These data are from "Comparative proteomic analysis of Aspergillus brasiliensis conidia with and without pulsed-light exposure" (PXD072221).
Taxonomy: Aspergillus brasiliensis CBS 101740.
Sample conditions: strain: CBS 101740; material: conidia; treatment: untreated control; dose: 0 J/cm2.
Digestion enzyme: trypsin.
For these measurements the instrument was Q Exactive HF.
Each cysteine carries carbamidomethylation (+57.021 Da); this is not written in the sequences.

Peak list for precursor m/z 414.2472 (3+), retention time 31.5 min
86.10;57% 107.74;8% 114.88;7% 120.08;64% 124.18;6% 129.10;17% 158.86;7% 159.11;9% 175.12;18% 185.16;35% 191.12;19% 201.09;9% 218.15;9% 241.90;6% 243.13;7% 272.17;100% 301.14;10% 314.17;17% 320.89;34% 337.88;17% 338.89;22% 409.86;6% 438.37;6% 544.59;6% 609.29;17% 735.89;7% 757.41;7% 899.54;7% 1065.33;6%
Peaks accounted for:
* 175.12 = y1
* 272.17 = y2
* 899.54 = y8
* 185.16 = a2
* 201.09 = internal EA
* 243.13 = internal IE
* 314.17 = internal IEA
* 86.10 = immonium L/I
Putative IDs:
1) VIEALISKDPR, 90%
PTMs: none | Calculated monoisotopic mass: 1239.7187 Da | Precursor error: +0.9 ppm | Bond coverage: 3 of 10 | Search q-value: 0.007 | Protein's organism: Aspergillus brasiliensis | Measured neutral mass: 1239.720 Da | Residues the ladder does not order: V1-E3, A4-D9